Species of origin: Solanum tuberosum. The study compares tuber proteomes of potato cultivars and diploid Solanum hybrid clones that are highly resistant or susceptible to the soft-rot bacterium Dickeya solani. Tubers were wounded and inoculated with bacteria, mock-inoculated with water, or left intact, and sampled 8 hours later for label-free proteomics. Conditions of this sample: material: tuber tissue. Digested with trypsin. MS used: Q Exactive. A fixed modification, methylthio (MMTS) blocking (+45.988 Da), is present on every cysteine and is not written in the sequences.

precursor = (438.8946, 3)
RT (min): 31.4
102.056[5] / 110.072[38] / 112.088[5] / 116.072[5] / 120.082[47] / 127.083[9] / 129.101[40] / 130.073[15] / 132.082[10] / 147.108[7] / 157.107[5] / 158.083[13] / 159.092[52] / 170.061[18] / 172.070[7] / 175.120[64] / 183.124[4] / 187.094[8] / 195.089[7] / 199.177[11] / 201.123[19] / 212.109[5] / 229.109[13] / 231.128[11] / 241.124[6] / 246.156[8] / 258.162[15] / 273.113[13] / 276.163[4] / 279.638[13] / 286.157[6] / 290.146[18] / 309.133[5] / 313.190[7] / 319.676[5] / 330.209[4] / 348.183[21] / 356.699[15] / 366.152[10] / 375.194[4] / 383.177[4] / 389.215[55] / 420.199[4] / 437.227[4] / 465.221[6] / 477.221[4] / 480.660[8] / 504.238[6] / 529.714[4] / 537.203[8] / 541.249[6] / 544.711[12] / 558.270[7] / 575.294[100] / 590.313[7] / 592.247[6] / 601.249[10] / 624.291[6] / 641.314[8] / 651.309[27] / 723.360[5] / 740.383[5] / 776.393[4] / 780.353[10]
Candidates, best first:
1) FKHGNGVWVDR | near certain
Modified residues: none | Chemical formula: C60H87N19O15 | Bonds covered: 5 of 10 | Precursor neutral mass: 1313.662 Da
Fragment matches:
| m/z | ion |
|---|---|
| 110.072 | H immonium |
| 112.088 | R-17 immonium |
| 120.082 | F immonium |
| 157.107 | y1-18 |
| 159.092 | W immonium |
| 172.070 | int(GN) |
| 175.120 | y1 |
| 195.089 | int(HG) |
| 258.162 | b2-18 |
| 279.638 | y4-17^2+ |
| 286.157 | int(VW) |
| 290.146 | y2 |
| 366.152 | int(HGNG) |
| 389.215 | y3 |
| 437.227 | int(KHGN) |
| 558.270 | y4-17 |
| 575.294 | y4 |
| 624.291 | b6-17 |
| 641.314 | b6 |
| 723.360 | b7-17 |
| 740.383 | b7 |